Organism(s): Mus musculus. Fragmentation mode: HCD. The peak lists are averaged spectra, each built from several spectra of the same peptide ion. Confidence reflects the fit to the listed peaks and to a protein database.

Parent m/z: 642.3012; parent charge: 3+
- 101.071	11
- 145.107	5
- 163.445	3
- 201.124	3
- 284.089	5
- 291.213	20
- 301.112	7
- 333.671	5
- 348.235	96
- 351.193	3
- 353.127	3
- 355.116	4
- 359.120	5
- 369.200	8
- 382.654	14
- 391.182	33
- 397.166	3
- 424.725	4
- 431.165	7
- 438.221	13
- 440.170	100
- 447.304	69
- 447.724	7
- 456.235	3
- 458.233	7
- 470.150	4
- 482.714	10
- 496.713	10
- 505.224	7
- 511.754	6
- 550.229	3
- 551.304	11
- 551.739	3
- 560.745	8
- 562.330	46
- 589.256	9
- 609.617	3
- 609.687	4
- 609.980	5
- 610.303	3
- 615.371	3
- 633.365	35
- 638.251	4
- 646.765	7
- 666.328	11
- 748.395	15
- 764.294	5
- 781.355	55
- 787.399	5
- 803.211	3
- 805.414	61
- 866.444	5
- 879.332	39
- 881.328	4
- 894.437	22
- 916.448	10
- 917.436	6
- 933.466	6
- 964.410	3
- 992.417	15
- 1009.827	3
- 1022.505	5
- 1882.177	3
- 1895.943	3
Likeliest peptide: (+144.10)-SHS(+79.97)LDDLQGDADVGK(+144.10), 0.98
Molecular formula: C71[13C]6H126N21[15N]2O32P
Intensity explained: 89%
Cleavages seen: 11 of 14
Source protein: SAM and SH3 domain-containing protein 1 (Sash1, P59808)
Protein's organism: Mus musculus
Order taken from the database: S1-H2, S3-D5
Interpreted peaks:
291.213	y1
348.235	y2
447.304	y3
562.330	y4
633.365	y5
748.395	y6
805.414	y7
933.466	y8
369.200	b2
382.654	b5++
879.332	b6
440.170	b6++
992.417	b7
496.713	b7++
560.745	b8++
589.256	b9++
646.765	b10++
787.399	y7-H2O
916.448	y8-NH3
458.233	y8-H2O++
351.193	b2-H2O
438.221	b3-H3PO4
551.304	b4-H3PO4
666.328	b5-H3PO4
333.671	b5-H3PO4++
781.355	b6-H3PO4
391.182	b6-H3PO4++
431.165	b6-H2O++
894.437	b7-H3PO4
447.724	b7-H3PO4++
1022.505	b8-H3PO4
511.754	b8-H3PO4++
551.739	b8-H2O++
638.251	b10-NH3++
964.410	a7
301.112	internal-QGD
359.120	internal-GDAD
101.071	imm(Q)
145.107	tag ion
917.436	y8-NH3 isotope